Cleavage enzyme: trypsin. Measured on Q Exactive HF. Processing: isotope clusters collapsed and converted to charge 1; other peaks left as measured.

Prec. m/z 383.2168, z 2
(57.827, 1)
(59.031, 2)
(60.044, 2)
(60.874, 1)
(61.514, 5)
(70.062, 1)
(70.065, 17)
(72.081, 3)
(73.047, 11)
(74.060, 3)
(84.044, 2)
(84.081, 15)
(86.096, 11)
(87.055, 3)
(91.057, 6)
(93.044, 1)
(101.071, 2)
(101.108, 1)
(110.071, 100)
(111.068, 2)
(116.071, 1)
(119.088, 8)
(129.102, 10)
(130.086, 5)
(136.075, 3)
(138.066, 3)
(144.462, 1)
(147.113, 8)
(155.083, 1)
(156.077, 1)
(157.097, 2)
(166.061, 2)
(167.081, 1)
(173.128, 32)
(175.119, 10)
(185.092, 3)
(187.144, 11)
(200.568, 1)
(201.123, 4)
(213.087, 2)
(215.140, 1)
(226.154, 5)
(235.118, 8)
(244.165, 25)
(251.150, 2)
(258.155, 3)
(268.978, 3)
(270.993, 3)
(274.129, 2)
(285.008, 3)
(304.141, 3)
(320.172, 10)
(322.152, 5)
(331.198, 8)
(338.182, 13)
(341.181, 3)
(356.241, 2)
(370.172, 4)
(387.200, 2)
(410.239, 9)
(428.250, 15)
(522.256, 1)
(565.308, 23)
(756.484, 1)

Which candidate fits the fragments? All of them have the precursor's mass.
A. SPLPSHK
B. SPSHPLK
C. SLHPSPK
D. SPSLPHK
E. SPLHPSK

Which one? C, SLHPSPK. Matched b and y ion counts: 2 for A, 2 for B, 7 for C, 2 for D and 3 for E.

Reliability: 95%
Peak identities:
* 60.044 = a(1)
* 70.065 = immonium P
* 84.081 = immonium K-NH3
* 86.096 = immonium L/I
* 101.108 = immonium K
* 110.071 = immonium H
* 129.102 = y(1)-H2O
* 130.086 = y(1)-NH3
* 147.113 = y(1)
* 157.097 = internal-PS-CO
* 167.081 = internal-PS-H2O
* 173.128 = a(2)
* 185.092 = internal-PS
* 201.123 = b(2)
* 226.154 = y(2)-H2O
* 235.118 = internal-HP
* 244.165 = y(2)
* 251.150 = internal-LH
* 304.141 = internal-HPS-H2O
* 320.172 = b(3)-H2O
* 322.152 = internal-HPS
* 331.198 = y(3)
* 338.182 = b(3)
* 410.239 = y(4)-H2O
* 428.250 = y(4)
* 565.308 = y(5)